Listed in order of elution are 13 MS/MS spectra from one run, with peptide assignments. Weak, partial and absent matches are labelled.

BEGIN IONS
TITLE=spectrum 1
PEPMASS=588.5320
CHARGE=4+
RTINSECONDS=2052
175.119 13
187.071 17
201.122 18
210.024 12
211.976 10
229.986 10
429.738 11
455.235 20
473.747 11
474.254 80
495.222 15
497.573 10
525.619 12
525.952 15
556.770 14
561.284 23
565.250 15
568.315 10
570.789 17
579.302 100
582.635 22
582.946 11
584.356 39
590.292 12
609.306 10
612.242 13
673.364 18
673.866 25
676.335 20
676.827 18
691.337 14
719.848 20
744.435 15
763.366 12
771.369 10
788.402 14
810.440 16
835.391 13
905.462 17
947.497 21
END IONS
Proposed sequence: GRGPSPEGSSSTESSPEHPPKSR isolated at M+1 (90%)
Calculated mass: 2349.0945 Da | Protein: Serine/arginine repetitive matrix protein 2 (SRRM2, Q9UQ35)
Peak labels: 175.119 y1+ | 455.235 b5+ | 474.254 y8++ | 561.284 y10++ | 584.356 y5+ | 676.335 y12++ | 719.848 y13++ | 763.366 y14++ | 835.391 y16++ | 947.497 y8+

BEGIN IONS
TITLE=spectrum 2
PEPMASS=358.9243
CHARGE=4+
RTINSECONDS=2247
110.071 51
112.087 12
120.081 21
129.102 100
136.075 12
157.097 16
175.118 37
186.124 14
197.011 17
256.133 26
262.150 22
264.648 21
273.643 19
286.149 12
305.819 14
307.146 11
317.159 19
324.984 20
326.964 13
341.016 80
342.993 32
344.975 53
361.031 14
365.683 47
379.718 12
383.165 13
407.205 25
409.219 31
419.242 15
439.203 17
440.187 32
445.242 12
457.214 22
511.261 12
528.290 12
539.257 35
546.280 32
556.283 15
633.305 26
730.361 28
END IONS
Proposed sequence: QRN[+0.9840]GVM[+15.9949]PSHFSR (90%) / QR[+0.9840]NGVM[+15.9949]PSHFSR (5%)
Calculated mass: 1431.6677 Da | Protein: Small ribosomal subunit protein eS19 (RPS19, P39019)
Peak labels (top candidate): 110.071 Imm-H | 112.087 Imm-R-NH3 | 120.081 Imm-F | 129.102 GV-CO internal | 157.097 GV internal | 175.118 y1+ | 262.150 y2+ | 273.643 y4++ | 317.159 y5++ | 365.683 y6++ | 383.165 b3-NH3+ | 407.205 y7-CH4SO++ | 409.219 y3+ | 439.203 y7++ | 440.187 b4-NH3+ | 457.214 b4+ | 528.290 a5+ | 539.257 b5-NH3+ | 546.280 y4+ | 556.283 b5+ | 633.305 y5+ | 730.361 y6+

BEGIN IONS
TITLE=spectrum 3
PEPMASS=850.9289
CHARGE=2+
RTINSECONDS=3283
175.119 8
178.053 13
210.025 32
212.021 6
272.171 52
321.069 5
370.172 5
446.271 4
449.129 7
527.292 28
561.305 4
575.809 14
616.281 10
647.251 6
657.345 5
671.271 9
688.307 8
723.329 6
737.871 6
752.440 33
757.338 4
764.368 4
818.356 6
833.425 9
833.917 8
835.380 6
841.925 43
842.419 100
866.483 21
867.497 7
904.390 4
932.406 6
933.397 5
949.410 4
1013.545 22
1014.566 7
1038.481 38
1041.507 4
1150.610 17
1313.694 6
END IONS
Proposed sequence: QSTAYHFNPKPASPR (99%)
Calculated mass: 1699.8431 Da
Peak labels: 175.119 y1+ | 272.171 y2+ | 370.172 b4-H2O+ | 527.292 y5+ | 575.809 y10++ | 657.345 y11++ | 671.271 b6-NH3+ | 688.307 b6+ | 752.440 y7+ | 818.356 b7-NH3+ | 835.380 b7+ | 841.925 precursor-H2O++ | 842.419 precursor-NH3++ | 866.483 y8+ | 949.410 b8+ | 1013.545 y9+ | 1150.610 y10+

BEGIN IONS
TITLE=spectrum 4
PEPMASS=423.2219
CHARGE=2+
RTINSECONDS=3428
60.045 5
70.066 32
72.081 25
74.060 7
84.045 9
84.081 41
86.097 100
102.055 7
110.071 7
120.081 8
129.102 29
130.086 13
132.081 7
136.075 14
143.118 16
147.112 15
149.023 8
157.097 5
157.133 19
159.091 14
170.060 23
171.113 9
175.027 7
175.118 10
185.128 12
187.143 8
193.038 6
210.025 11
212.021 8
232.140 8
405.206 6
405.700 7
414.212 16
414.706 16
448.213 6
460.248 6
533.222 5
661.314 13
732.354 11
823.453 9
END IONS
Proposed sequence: LASYLEK plus a sodium ion in place of a proton (+21.982 Da), site not determined (50%)
Peak labels: 60.045 Imm-S | 84.081 Imm-K-NH3 | 86.097 Imm-L/I | 129.102 y1-H2O+ | 130.086 y1-NH3+ | 136.075 Imm-Y | 147.112 y1+ | 157.133 a2+ | 185.128 b2+ | 414.212 precursor-H2O++ | 414.706 precursor-NH3++ | 661.314 y5+ | 732.354 y6+

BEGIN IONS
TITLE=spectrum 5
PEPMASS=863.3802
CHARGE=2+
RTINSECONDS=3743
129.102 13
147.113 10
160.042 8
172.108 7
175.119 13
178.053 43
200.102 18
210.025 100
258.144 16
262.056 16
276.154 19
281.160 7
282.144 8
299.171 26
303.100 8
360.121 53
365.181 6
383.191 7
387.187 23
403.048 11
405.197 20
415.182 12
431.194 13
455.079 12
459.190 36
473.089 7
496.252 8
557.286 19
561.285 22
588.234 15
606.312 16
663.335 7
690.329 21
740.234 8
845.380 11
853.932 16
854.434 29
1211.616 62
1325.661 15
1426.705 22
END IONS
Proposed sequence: SAGEEEDGPVLTDEQK, carrying a sodium ion in place of a proton (+21.982 Da) at an undetermined site (40%)
Peak labels: 129.102 y1-H2O+ | 147.113 y1+ | 258.144 y2-NH3+ | 387.187 y3-NH3+ | 740.234 b7+

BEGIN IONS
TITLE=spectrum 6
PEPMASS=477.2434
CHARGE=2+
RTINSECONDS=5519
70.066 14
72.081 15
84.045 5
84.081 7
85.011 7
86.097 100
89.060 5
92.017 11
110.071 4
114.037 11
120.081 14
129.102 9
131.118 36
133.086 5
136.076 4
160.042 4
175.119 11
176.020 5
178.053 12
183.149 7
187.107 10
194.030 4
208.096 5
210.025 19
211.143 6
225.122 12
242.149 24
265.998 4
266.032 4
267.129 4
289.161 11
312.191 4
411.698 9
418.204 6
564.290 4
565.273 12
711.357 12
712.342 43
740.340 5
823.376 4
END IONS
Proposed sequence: LQFFQ[+0.9840]NR (80%) / LQFFQN[+0.9840]R (15%)
Peak labels (top candidate): 84.045 Imm-Q-NH3 | 86.097 Imm-L/I | 120.081 Imm-F | 175.119 y1+ | 225.122 b2-NH3+ | 242.149 b2+ | 289.161 y2+ | 418.204 y3+ | 565.273 y4+ | 712.342 y5+ | 823.376 y6-NH3+

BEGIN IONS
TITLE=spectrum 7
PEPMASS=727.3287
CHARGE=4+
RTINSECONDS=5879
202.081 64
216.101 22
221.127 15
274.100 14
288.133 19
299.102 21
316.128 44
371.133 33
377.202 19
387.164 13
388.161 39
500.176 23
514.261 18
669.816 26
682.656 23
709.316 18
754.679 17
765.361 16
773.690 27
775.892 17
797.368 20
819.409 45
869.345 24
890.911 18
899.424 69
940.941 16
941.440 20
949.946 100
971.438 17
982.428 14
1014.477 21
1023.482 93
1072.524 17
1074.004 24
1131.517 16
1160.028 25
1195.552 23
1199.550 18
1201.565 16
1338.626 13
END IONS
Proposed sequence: SNWEAGN[+0.9840]TFTC[+57.0215]SVLHEGLHNHHTEK (95%)
Calculated mass: 2905.2838 Da
Peak labels: 202.081 b2+ | 274.100 GN[+0.9840]T internal | 288.133 WE-CO internal | 316.128 WE internal | 371.133 b3-NH3+ | 377.202 y3+ | 387.164 WEA internal | 388.161 b3+ | 500.176 b4-NH3+ | 514.261 y4+ | 669.816 y11++ | 682.656 y17+++ | 754.679 y19+++ | 765.361 y6+ | 773.690 y20+++ | 775.892 y13++ | 797.368 y21+++ | 819.409 y14++ | 890.911 y15-NH3++ | 899.424 y15++ | 940.941 y16-H2O++ | 941.440 y16-NH3++ | 949.946 y16++ | 1014.477 y17-H2O++ | 1023.482 y17++ | 1072.524 y9+ | 1074.004 y18++ | 1131.517 y19++ | 1160.028 y20++ | 1195.552 y21++ | 1201.565 y10+ | 1338.626 y11+

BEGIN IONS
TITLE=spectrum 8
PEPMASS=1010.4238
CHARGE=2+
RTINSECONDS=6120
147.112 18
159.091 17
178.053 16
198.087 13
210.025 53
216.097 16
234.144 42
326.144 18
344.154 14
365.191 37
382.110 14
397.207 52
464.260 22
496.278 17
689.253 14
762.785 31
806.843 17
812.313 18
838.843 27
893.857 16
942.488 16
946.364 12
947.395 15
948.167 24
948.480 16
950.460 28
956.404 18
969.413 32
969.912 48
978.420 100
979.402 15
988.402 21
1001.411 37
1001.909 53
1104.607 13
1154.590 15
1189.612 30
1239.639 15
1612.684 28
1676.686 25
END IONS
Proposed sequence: NTQPIM[+15.9949]DTDGSYFVYSK with a potassium ion in place of a proton (+37.956 Da); the site is not settled (40%)
Peak labels: 147.112 y1+ | 198.087 b2-H2O+ | 216.097 b2+ | 234.144 y2+ | 326.144 b3-H2O+ | 344.154 b3+ | 397.207 y3+ | 496.278 y4+ | 806.843 y14-CH4SO++ | 838.843 y14++ | 950.460 y8+ | 978.420 precursor-CH4SO++ | 1001.411 precursor-H2O++ | 1001.909 precursor-NH3++ | 1612.684 y14-CH4SO+ | 1676.686 y14+

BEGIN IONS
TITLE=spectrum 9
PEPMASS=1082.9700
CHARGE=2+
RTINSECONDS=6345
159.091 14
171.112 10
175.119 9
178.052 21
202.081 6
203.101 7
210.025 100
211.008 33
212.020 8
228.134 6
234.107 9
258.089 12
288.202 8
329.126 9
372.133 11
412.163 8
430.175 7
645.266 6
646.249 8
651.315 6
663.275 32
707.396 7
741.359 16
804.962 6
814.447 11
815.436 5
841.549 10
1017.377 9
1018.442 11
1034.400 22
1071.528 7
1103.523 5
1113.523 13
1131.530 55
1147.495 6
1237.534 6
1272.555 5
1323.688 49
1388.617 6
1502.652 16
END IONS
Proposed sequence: GLLDSEDC[+57.0215]KLPC[+57.0215]NPC[+57.0215]ATTN (90%)
Calculated mass: 2163.9235 Da
Peak labels: 171.112 b2+ | 234.107 y2+ | 329.126 PC[+57.0215]A internal | 372.133 PC[+57.0215]N internal | 430.175 PC[+57.0215]AT internal | 645.266 y6-H2O+ | 646.249 y6-NH3+ | 663.275 y6+ | 1017.377 y9-NH3+ | 1018.442 b9+ | 1034.400 y9+ | 1113.523 b10-H2O+ | 1131.530 b10+ | 1147.495 y10+ | 1388.617 b12+ | 1502.652 b13+

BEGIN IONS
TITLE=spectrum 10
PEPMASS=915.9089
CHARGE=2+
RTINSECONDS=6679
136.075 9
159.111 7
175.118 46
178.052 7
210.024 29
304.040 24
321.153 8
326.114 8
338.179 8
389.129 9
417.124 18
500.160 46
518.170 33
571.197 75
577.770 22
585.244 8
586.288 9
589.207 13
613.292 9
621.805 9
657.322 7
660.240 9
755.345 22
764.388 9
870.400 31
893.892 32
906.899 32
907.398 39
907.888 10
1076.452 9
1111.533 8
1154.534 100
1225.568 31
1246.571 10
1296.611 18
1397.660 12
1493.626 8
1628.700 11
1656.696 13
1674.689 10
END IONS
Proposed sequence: C[+39.9949]C[+57.0215]ITAAPYRGISC[+57.0215]YR (90%)
Calculated mass: 1829.8011 Da
Peak labels: 136.075 Imm-Y | 175.118 y1+ | 304.040 b2+ | 321.153 y2-NH3+ | 338.179 y2+ | 389.129 a3+ | 417.124 b3+ | 500.160 b4-H2O+ | 518.170 b4+ | 571.197 b5-H2O+ | 577.770 y9-NH3++ | 585.244 y4+ | 586.288 y9++ | 589.207 b5+ | 613.292 y10-NH3++ | 621.805 y10++ | 657.322 y11++ | 660.240 b6+ | 755.345 y6+ | 764.388 y13++ | 906.899 precursor-H2O++ | 907.398 precursor-NH3++ | 1076.452 b9+ | 1154.534 y9-NH3+ | 1225.568 y10-NH3+ | 1246.571 b11+ | 1296.611 y11-NH3+ | 1397.660 y12-NH3+ | 1493.626 b13+ | 1628.700 a14+ | 1656.696 b14+

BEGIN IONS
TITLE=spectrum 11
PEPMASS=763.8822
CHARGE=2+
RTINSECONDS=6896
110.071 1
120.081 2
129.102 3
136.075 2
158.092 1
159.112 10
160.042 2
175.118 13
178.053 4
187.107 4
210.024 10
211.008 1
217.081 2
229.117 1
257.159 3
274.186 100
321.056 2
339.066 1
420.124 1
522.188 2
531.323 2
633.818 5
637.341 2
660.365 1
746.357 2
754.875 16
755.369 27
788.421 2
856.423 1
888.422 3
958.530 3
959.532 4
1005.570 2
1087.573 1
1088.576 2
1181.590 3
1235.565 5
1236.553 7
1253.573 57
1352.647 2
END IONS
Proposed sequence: unidentified

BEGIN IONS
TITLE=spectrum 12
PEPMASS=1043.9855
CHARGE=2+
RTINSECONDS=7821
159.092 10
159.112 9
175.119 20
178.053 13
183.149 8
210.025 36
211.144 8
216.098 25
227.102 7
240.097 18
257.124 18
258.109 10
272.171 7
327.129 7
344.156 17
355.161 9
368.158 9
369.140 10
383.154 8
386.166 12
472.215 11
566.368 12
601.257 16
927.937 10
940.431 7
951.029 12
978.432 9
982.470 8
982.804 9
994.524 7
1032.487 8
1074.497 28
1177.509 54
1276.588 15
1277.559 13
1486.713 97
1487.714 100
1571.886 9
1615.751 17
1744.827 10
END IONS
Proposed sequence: SQQQEPLVCPNYQSYFR (99%)
Calculated mass: 2085.9578 Da
Peak labels: 175.119 y1+ | 183.149 PL-CO internal | 211.144 PL internal | 216.098 b2+ | 227.102 EP internal | 240.097 QE-H2O internal | 257.124 QQ internal | 258.109 QE internal | 327.129 b3-NH3+ | 344.156 b3+ | 355.161 QEP internal | 368.158 QQE-H2O internal | 386.166 QQE internal | 472.215 b4+ | 601.257 b5+ | 1074.497 y8+ | 1177.509 y9+ | 1276.588 y10+ | 1486.713 y12+ | 1487.714 y12+ isotope | 1615.751 y13+

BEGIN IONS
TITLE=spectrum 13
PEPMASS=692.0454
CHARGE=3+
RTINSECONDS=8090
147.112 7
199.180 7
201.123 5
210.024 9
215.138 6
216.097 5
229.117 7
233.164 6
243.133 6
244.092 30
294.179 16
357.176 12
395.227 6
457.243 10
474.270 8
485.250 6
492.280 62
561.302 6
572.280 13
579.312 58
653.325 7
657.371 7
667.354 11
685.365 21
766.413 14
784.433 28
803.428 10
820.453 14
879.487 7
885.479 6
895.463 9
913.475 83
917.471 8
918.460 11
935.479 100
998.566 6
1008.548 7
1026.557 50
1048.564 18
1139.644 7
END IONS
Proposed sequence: FLSHSLVELLN[+0.9840]QISPTFK (98%)
Calculated mass: 2073.1146 Da
Peak labels: 147.112 y1+ | 201.123 LS internal | 215.138 EL-CO internal | 216.097 N[+0.9840]Q-CO internal | 229.117 VE internal | 233.164 a2+ | 243.133 EL internal | 244.092 N[+0.9840]Q internal | 294.179 y2+ | 357.176 LN[+0.9840]Q internal | 395.227 y3+ | 457.243 b8++ | 474.270 y4-H2O+ | 485.250 b4+ | 492.280 y4+ | 561.302 y5-H2O+ | 572.280 b5+ | 579.312 y5+ | 657.371 a6+ | 667.354 b6-H2O+ | 685.365 b6+ | 784.433 b7+ | 803.428 y7-NH3+ | 820.453 y7+ | 885.479 a8+ | 895.463 b8-H2O+ | 913.475 b8+ | 917.471 y8-H2O+ | 918.460 y8-NH3+ | 935.479 y8+ | 998.566 a9+ | 1008.548 b9-H2O+ | 1026.557 b9+ | 1048.564 y9+ | 1139.644 b10+

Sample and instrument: Species in the dataset: Homo sapiens and Mus musculus. The proteins were cleaved with trypsin. Spectra were acquired on Q Exactive.